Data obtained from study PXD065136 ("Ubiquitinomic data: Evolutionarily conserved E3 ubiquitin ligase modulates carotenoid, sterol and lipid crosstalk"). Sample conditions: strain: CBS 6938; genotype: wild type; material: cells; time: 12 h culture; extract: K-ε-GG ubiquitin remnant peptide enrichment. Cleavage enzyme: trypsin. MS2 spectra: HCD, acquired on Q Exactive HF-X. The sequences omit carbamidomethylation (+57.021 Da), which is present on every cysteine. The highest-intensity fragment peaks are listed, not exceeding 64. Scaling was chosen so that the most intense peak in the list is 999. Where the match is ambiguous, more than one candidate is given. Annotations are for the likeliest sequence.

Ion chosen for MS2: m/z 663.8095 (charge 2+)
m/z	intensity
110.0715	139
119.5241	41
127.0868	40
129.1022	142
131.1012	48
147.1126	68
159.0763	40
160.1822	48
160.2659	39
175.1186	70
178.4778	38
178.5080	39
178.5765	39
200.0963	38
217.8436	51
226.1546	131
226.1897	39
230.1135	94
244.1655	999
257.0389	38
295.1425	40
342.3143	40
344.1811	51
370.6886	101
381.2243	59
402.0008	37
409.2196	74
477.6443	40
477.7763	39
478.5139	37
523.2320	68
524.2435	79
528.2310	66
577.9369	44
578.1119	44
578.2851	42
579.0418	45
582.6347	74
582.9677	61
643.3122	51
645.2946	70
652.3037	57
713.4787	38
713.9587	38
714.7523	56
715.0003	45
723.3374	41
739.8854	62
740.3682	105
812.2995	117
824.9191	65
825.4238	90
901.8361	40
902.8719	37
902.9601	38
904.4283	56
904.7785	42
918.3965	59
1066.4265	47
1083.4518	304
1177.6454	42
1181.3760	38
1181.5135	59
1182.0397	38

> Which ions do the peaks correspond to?
110.07 is immonium H, 129.10 is y1-H2O, 147.11 is y1, 159.08 is b2, 226.15 is y2-H2O, 244.17 is y2, 381.22 is a4, 409.22 is b4, 524.24 is b5, 528.23 is y9++, 652.30 is b6, 723.34 is b7, 918.40 is y8, 1066.43 is b10-NH3, 1083.45 is b10

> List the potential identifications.
TGLHDQANMDPK
Est. probability: 0.99
Also possible: n/a

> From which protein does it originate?
chitin synthase (A0A0F7SQE5), residues 895 to 906.

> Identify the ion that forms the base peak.
m/z 244.1655 corresponds to y2, i.e. the last 2 residues (PK), charge 1+.

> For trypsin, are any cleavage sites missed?
Missed cleavages: none.

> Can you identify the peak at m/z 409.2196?
The peak at m/z 409.2196 comes from b4, that is, the first 4 residues (TGLH), charge 1+.